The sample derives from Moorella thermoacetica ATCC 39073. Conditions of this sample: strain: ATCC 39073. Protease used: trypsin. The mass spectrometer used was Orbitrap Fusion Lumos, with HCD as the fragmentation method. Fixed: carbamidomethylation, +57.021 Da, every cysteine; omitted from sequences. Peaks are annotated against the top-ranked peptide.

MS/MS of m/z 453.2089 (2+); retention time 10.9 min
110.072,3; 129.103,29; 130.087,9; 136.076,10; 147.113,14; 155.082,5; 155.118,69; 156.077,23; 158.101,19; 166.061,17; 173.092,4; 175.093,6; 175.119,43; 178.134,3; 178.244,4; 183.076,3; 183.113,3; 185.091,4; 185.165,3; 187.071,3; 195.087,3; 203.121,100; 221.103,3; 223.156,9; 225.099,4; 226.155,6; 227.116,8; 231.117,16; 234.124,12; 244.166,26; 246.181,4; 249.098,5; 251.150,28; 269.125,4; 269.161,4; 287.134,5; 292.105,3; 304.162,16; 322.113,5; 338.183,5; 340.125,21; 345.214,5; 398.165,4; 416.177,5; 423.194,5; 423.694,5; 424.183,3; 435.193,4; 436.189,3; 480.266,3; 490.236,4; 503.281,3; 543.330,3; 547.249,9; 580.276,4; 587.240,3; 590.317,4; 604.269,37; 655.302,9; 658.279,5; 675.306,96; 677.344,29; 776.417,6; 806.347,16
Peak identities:
203.12	a2
675.31	y7
175.12	y1
604.27	y6
231.12	b2
304.16	y2
806.35	y8
547.25	y5
416.18	y3-NH3
658.28	y7-NH3
287.13	y2-NH3
187.07	int(GE)
587.24	y6-NH3
Possible sequences:
- VMAGGGEER (good, 90%)
PTMs: none
Molecular formula: C35H60N12O14S
Matched intensity: 43%
Backbone bonds with an ion: 6 of 8
Order not shown by the fragments: G5-E7